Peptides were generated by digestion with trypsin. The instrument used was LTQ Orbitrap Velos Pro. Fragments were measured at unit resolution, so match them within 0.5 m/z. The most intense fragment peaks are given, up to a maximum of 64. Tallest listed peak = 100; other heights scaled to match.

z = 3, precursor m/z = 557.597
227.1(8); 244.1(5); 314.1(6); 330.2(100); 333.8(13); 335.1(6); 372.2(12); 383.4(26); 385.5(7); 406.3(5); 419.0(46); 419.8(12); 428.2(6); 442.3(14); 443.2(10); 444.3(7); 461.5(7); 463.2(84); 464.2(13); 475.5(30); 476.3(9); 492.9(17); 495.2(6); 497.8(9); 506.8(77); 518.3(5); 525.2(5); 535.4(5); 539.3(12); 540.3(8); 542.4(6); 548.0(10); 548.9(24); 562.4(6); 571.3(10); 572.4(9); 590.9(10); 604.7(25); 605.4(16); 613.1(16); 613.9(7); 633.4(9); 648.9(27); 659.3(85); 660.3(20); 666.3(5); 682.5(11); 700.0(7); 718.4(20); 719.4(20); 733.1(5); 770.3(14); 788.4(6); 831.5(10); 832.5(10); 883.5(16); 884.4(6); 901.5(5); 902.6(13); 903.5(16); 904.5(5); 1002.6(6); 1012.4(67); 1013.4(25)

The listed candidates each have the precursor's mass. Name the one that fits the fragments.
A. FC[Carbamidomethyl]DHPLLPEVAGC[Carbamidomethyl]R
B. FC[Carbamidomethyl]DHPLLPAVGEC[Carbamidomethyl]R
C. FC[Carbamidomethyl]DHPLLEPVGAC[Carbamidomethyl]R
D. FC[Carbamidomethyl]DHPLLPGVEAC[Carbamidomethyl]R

C
b and y ion matches: 11 for A, 10 for B, 17 for C and 11 for D.

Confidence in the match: secure, 99%
Peak assignments: 335.1 [y2 +C[Carbamidomethyl]R] | 406.3 [y3 +A] | 463.2 [y4 +G] | 562.4 [y5 +V] | 659.3 [y6 +P] | 330.2 [y6 2+] | 788.4 [y7 +E] | 901.5 [y8 +L] | 682.5 [y12 2+] | 770.3 [b6] | 1012.4 [b8 +LE] | 506.8 [b8 2+] | 604.7 [b10 2+ +PV] | 633.4 [b11 2+ +G] | 497.8 [b8-H2O 2+] | 442.3 [b7 2+ or y8-H2O 2+] | 883.5 [b7 or y8-H2O] | 464.2 [y4 iso1] | 660.3 [y6 iso1] | 1013.4 [b8 iso1]